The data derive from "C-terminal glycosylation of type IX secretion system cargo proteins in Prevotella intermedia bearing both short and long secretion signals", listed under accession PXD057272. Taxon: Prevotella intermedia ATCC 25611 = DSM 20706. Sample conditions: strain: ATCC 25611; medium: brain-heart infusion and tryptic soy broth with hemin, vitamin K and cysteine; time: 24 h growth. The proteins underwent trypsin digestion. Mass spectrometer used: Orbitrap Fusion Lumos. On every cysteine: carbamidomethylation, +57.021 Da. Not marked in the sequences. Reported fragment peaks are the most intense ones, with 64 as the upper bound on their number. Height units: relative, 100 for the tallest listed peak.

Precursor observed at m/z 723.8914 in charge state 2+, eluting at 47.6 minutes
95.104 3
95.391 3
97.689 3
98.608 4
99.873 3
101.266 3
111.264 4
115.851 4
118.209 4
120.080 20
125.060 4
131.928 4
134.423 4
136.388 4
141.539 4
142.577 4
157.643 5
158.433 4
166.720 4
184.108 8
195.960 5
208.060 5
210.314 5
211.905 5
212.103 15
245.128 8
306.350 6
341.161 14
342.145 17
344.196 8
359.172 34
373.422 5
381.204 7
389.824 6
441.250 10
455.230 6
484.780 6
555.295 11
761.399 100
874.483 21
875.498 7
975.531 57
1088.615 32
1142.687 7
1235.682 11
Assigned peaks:
| m/z | ion |
|---|---|
| 761.399 | y7 |
| 381.204 | y7^2+ |
| 874.483 | y8 |
| 975.531 | y9 |
| 1088.615 | y10 |
| 1235.682 | y11 |
| 212.103 | b2 |
| 359.172 | b3 |
| 341.161 | b3-H2O |
| 342.145 | b3-NH3 |
| 455.230 | b4-NH3 |
| 555.295 | b5-H2O |
| 184.108 | a2 |
| 245.128 | PF internal |
| 120.080 | immonium F |
Putative IDs:
1. NPFLTIPTSVMAR [strong]
Monoisotopic mass: 1445.7701 Da; Matched intensity: 72%; Backbone bonds with an ion: 5 of 12; Residues the ladder does not order: N1-P2, P7-R13